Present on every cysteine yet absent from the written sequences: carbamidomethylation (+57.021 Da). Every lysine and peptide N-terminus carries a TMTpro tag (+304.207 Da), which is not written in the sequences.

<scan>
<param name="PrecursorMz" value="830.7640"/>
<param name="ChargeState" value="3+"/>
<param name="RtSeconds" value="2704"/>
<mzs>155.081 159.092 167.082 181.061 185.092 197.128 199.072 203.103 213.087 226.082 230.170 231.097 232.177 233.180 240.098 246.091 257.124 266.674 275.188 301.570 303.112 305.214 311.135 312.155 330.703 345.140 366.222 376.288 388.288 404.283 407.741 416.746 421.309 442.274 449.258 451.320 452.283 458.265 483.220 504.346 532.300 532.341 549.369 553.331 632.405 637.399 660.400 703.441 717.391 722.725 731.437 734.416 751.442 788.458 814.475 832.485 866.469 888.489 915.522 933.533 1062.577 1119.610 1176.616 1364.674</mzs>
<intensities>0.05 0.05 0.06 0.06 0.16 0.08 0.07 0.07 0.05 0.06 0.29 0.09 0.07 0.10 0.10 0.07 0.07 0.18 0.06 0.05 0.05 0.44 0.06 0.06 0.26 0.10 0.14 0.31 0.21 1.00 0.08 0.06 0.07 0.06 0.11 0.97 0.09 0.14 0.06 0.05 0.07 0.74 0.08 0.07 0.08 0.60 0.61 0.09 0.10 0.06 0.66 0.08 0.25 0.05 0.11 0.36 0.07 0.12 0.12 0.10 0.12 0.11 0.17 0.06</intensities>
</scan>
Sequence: VQQATTENMGLM[+15.9949]DNWK, 0.80; else VQQATTENM[+15.9949]GLMDNWK, 0.10
These differ only in where the modification sits.
From protein: CAP-Gly domain-containing linker protein 2 (Clip2, O55156); Protein positions: 600-615; Organism: Rattus norvegicus
Ion assignments under the best match:
* 159.092 = imm W
* 185.092 = int TT-H2O
* 203.103 = int TT
* 213.087 = int TE-H2O
* 231.097 = int TE
* 246.091 = int NM
* 257.124 = int QQ
* 303.112 = int NMG
* 305.214 = intact tag
* 345.140 = int TEN
* 376.288 = a1
* 404.283 = b1
* 451.320 = y1
* 504.346 = a2
* 532.341 = b2
* 632.405 = a3
* 637.399 = y2
* 660.400 = b3
* 703.441 = a4
* 731.437 = b4
* 734.416 = y3-NH3
* 751.442 = y3
* 814.475 = b5-H2O
* 832.485 = b5
* 866.469 = y4
* 915.522 = b6-H2O
* 933.533 = b6
* 1062.577 = b7
* 1119.610 = y7-CH4SO
* 1176.616 = b8
* 1364.674 = b10

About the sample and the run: Origin (species): Rattus norvegicus. Protease for the digest: trypsin. Mass spectrometer: Orbitrap Fusion. Fragmentation method: HCD.